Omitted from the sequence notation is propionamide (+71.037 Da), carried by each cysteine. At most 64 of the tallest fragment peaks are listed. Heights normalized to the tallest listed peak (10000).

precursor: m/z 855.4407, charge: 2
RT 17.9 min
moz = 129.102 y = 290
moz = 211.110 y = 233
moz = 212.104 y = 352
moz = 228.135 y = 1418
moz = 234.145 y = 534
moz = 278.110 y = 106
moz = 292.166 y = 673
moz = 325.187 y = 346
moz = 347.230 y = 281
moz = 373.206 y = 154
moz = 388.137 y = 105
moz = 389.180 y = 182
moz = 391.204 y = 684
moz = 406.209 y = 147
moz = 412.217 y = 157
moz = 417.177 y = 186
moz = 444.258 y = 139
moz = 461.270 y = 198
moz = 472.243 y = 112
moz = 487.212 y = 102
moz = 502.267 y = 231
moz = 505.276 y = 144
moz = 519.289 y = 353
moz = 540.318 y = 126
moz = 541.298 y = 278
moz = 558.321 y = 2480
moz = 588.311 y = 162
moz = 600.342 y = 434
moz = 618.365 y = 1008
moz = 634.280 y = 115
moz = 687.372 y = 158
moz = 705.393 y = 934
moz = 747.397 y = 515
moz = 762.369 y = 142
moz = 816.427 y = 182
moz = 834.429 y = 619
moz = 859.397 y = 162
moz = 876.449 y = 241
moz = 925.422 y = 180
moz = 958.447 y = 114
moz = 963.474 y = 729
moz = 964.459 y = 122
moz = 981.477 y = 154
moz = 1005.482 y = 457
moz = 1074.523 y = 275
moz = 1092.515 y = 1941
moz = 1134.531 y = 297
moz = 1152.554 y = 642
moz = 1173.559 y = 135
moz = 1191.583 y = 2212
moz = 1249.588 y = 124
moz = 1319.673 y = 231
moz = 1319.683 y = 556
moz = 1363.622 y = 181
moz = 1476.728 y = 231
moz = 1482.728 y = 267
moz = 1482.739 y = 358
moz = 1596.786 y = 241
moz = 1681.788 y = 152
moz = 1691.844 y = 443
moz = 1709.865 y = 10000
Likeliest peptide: LNYKVEEEFPNLSK [0.99]
Elemental formula: C78H120N18O25 | Calculated monoisotopic mass: 1708.8672 Da | Precursor mass error: -0.2 ppm | Intensity explained: 90% | Backbone bonds with an ion: 12 of 13 | Taxon: Dicentrarchus labrax | Stretches of unproven order: S13-K14
Fragment matches:
mz,ion
129.10,y1-H2O
211.11,b2-NH3
212.10,internal PN
228.14,b2
234.15,y2
278.11,internal NY
292.17,internal YK
325.19,internal PNL
347.23,y3
391.20,b3
406.21,internal NYK
412.22,internal PNLS
461.27,y4
502.27,b4-NH3
505.28,internal NYKV
519.29,b4
540.32,y5-H2O
541.30,y5-NH3
558.32,y5
600.34,b5-H2O
618.37,b5
687.37,y6-H2O
705.39,y6
747.40,b6
816.43,y7-H2O
834.43,y7
876.45,b7
963.47,y8
1005.48,b8
1074.52,y9-H2O
1092.52,y9
1134.53,b9-H2O
1152.55,b9
1173.56,y10-H2O
1191.58,y10
1249.59,b10
1319.68,y11
1476.73,b12
1482.74,y12
1596.79,y13
1709.87,precursor

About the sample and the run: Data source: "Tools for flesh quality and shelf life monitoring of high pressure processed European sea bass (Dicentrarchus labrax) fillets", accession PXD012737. Source organism: Dicentrarchus labrax. Digest: trypsin. The mass spectrometer was TripleTOF 5600.